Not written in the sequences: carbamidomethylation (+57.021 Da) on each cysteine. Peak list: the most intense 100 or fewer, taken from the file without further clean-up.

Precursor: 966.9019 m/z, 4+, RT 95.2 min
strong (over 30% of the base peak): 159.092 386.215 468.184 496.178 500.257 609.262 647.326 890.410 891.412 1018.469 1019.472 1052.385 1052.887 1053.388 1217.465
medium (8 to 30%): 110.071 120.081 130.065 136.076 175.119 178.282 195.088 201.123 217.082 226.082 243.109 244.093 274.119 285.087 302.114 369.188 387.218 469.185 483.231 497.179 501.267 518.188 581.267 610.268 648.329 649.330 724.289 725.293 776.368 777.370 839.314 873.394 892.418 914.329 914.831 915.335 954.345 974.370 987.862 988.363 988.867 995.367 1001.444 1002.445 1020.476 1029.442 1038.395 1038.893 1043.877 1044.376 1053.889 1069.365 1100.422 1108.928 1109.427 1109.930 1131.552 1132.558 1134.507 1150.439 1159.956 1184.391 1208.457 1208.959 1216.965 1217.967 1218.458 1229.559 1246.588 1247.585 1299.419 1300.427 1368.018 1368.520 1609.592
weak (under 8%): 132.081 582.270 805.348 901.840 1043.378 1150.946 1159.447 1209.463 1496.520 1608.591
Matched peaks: 175.12 = y1 +R, 386.22 = y3 +PN, 500.26 = y4 +N, 647.33 = y5 +F, 776.37 = y6 +E, 890.41 = y7 +N, 1018.47 = y8 +Q, 1131.55 = y9 +L, 1246.59 = y10 +D, 496.18 = b5, 609.26 = b6 +L, 724.29 = b7 +D, 839.31 = b8 +D, 954.35 = b9 +D, 1069.37 = b10 +D, 1184.39 = b11 +D, 1299.42 = b12 +D, 914.33 = b16^2, 987.86 = b17^2 +F, 1052.39 = b18^2 +E, 1108.93 = b19^2 +I, 1159.45 = b20^2 +T, 1216.97 = b21^2 +D, 369.19 = y3-NH3, 483.23 = y4-NH3, 1001.44 = y8-NH3, 1229.56 = y10-NH3, 1043.38 = b18-H2O^2, 1043.88 = b18-NH3^2, 1100.42 = b19-NH3^2, 1150.44 = b20-H2O^2, 1208.46 = b21-NH3^2, 468.18 = a5, 581.27 = a6, 195.09 = internal GH, 217.08 = internal TD, 226.08 = internal EN-H2O, 243.11 = internal QN, 244.09 = internal EN, 274.12 = internal DW-CO, 302.11 = internal DW, 518.19 = internal TDWD, 110.07 = imm. H, 120.08 = imm. F, 159.09 = imm. W, 387.22 = y3 13C, 469.19 = a5 13C, 497.18 = b5 13C, 582.27 = a6 13C, 610.27 = b6 13C, 648.33 = y5 13C, 649.33 = y5 13C2, 725.29 = b7 13C, 777.37 = y6 13C, 891.41 = y7 13C, 892.42 = y7 13C2, 914.83 = b16^2 13C, 915.34 = b16^2 13C2, 988.36 = b17^2 13C, 988.87 = b17^2 13C2, 1002.45 = y8-NH3 13C, 1019.47 = y8 13C, 1020.48 = y8 13C2, 1044.38 = b18-NH3^2 13C, 1052.89 = b18^2 13C, 1053.39 = b18^2 13C2, 1053.89 = b18^2 13C3, 1109.43 = b19^2 13C, 1109.93 = b19^2 13C2, 1132.56 = y9 13C, 1150.95 = b20-H2O^2 13C, 1159.96 = b20^2 13C, 1208.96 = b21-NH3^2 13C, 1209.46 = b21-NH3^2 13C2, 1217.47 = b21^2 13C, 1217.97 = b21^2 13C2, 1218.46 = b21^2 13C3, 1247.59 = y10 13C, 1300.43 = b12 13C
Candidate peptides: {"DGEGHLDDDDDDERENFEITDWDLQNEFNPNR": "99%"}
Calculated monoisotopic mass: 3863.5691 Da | Precursor mass error: +2.4 ppm | Intensity explained: 87% | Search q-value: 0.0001 | Precursor neutral mass: 3863.578 Da | Residues the ladder does not order: D1-H5, E13-N16, P30-N31

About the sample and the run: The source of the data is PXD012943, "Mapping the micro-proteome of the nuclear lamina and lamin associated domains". This sample is of Mus musculus origin. Protease for the digest: trypsin. MS instrument: LTQ Orbitrap | fragmentation: HCD.